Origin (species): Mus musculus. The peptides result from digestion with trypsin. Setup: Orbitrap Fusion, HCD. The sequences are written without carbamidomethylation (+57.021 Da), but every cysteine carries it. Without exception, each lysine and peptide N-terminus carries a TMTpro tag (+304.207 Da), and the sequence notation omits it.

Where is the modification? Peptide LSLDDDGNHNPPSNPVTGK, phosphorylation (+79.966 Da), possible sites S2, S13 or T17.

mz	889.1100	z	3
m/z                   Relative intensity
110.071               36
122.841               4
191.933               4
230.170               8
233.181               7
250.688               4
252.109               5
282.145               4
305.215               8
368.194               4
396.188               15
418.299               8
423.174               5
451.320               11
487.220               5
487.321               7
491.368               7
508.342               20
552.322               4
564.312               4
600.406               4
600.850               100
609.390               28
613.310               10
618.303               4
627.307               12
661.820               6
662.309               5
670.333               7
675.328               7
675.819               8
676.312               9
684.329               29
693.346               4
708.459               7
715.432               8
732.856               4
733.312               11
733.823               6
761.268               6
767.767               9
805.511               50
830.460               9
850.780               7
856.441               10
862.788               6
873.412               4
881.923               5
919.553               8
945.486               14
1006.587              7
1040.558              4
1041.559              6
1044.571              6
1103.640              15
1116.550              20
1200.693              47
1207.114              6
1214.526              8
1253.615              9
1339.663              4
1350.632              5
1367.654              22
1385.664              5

Checked against y9^2 at 600.850, y8 at 1103.640 and y9 at 1200.693: S2 fits, no fit for S13. The ions y9^2 at 600.850, y5 at 805.511 and y9 at 1200.693 fit S2 and not T17. S2 is the modified position, so the peptide reads LS[Phospho]LDDDGNHNPPSNPVTGK.

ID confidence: 99%
Peak labels:
imm(H) 110.071
NH internal 252.109
PPS internal 282.145
whole tag 305.215
NPPS internal 396.188
b1 418.299
GNHN internal 423.174
y1 451.320
b2-H3PO4 487.321
y2 508.342
y8^2 552.322
b3-H3PO4 600.406
y9^2 600.850
y3 609.390
b9-H3PO4^2 627.307
b10-H3PO4^2 684.329
y4 708.459
b4-H3PO4 715.432
b11-H3PO4^2 732.856
b10^2 733.312
y5 805.511
b5-H3PO4 830.460
b14-H3PO4^2 881.923
y6 919.553
b6-H3PO4 945.486
y7 1006.587
y8 1103.640
b8-H3PO4 1116.550
y9 1200.693
b8 1214.526
b9-H3PO4 1253.615
b10-H3PO4 1367.654